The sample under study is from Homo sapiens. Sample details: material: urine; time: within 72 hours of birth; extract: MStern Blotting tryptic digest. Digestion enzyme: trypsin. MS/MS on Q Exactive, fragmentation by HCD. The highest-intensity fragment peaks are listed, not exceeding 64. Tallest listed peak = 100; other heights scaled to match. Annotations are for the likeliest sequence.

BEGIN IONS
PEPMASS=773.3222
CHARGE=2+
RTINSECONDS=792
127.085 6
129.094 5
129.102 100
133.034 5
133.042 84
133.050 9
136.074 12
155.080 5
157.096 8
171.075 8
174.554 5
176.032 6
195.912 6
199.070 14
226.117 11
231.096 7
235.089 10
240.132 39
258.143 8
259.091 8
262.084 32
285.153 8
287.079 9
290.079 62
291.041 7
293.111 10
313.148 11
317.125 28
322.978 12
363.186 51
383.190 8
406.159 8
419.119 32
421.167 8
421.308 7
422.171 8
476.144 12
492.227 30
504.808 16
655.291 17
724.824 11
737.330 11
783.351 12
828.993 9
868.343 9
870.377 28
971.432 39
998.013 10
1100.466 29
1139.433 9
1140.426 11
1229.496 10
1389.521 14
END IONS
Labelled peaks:
ion	m/z
a2	129.10
imm. C(cam)	133.04
int. C[Carbamidomethyl]E	290.08
y3	363.19
y9	971.43
int. EK-H2O	240.13
int. C[Carbamidomethyl]EE	419.12
int. C[Carbamidomethyl]E-CO	262.08
y4	492.23
y10	1100.47
b3	317.13
y8	870.38
y5	655.29
y12	1389.52
imm. Y	136.07
y7	783.35
y11	1229.50
y2	235.09
int. YE	293.11
int. EK	258.14
b2	157.10
int. GAYE	421.17
int. EE	259.09
int. ET	231.10
Match: GVC[Carbamidomethyl]EETSGAYEKTD
Confidence: very strong
Not ruled out: none close
Chemical formula: C62H96N16O28S
Matched intensity: 73%
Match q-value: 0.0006
Protein: Protein AMBP (AMBP, P02760)
Species: Homo sapiens
Specificity: one end was not made by the enzyme
Residues whose order the peaks leave open: G1-V2, G8-A9, T13-D14